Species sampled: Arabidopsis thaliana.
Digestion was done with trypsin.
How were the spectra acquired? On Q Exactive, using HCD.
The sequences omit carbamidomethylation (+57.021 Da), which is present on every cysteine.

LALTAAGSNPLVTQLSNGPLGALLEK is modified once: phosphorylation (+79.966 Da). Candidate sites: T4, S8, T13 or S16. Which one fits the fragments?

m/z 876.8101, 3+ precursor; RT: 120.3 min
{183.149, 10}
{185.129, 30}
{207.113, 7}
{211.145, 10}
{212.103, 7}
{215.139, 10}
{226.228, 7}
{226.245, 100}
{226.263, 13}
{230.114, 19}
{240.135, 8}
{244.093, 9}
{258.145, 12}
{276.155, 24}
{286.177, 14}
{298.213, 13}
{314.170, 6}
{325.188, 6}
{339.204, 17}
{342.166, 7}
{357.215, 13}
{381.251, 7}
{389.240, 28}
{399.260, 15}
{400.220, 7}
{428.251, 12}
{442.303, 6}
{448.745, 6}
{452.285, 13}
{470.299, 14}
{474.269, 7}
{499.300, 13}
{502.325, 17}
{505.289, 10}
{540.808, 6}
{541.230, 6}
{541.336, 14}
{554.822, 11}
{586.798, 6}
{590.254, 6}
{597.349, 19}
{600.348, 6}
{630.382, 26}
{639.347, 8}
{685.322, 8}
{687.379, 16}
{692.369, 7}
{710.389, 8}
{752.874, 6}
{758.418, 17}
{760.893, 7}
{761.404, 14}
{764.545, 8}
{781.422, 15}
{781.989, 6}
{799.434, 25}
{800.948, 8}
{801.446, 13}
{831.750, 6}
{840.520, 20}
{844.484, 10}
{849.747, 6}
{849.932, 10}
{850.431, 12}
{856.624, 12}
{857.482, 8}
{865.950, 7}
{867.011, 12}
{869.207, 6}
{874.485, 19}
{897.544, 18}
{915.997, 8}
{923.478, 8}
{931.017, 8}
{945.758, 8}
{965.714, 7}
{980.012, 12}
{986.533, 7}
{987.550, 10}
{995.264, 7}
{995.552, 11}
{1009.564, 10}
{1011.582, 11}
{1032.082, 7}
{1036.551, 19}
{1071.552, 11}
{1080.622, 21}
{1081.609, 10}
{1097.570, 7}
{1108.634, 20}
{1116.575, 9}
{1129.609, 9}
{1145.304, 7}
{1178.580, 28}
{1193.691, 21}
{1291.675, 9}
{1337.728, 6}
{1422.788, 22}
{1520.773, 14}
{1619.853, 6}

The site is S16: LALTAAGSNPLVTQLS[Phospho]NGPLGALLEK. Localization to S16 is in line with y(11) at 1178.580, y(12) at 1291.675 and b(14) at 1337.728; localization to T13 is not. The ions b(9) at 799.434, b(12) at 1108.634 and y(11) at 1178.580 fit S16 and not S8. b(9) at 799.434, b(12) at 1108.634 and y(11) at 1178.580 can be explained by S16 but not by T4.

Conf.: 99%
Assigned peaks:
183.15 int PL-CO
185.13 b(2)
211.15 int PL
212.10 int NP
215.14 int LT
230.11 int TQ
258.15 y(2)-H2O
276.16 y(2)
286.18 int ALT
298.21 b(3)
325.19 int NPL
339.20 int PLGA
357.22 int ALTA
381.25 b(4)-H2O
389.24 y(3)
399.26 b(4)
442.30 a(5)
452.29 b(5)-H2O
470.30 b(5)
502.33 y(4)
540.81 y(11)-H3PO4++
541.34 b(6)
597.35 y(12)-H3PO4++
630.38 y(6)
760.89 y(14)++
781.42 b(9)-H2O
799.43 b(9)
840.52 y(8)
897.54 y(9)
995.55 y(20)-H3PO4++
1009.56 b(11)
1011.58 y(10)
1071.55 y(21)-NH3++
1080.62 y(11)-H3PO4
1108.63 b(12)
1178.58 y(11)
1193.69 y(12)-H3PO4
1291.68 y(12)
1337.73 b(14)
1422.79 y(14)-H3PO4
1520.77 y(14)
1619.85 y(15)